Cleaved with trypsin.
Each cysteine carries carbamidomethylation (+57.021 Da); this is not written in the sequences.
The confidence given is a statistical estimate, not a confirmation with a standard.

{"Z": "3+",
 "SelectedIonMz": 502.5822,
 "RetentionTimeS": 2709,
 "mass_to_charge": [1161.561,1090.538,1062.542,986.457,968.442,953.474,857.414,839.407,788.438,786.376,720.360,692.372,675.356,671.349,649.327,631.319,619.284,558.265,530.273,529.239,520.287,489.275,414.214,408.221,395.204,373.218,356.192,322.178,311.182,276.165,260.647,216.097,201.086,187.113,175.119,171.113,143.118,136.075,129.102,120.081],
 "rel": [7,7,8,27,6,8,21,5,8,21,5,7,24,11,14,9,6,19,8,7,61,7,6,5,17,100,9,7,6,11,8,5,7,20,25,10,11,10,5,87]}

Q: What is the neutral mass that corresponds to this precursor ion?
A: The m/z less the proton mass (1.00728), all multiplied by 3, is 1504.725 Da.

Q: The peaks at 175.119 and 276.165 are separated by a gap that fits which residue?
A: With a residue mass of 101.048, threonine (T) matches the gap of 101.046.

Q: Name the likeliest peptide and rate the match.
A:
  GSIHYLDAEFPTR	confident, 99%

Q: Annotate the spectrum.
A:
y(3)	373.218
immonium F	120.081
y(4)	520.287
b(9)	986.457
y(1)	175.119
b(8)	857.414
b(7)	786.376
y(3)^2+	187.113
b(5)	558.265
b(4)	395.204
y(5)	649.327
b(6)	671.349
y(2)	276.165
immonium Y	136.075
y(3)-17	356.192
y(5)-18	631.319
y(4)^2+	260.647
a(5)	530.273
internal-HYLD	529.239
internal-AE	201.086
b(9)-18	968.442
internal-IHY	414.214
y(6)	720.360
b(8)-18	839.407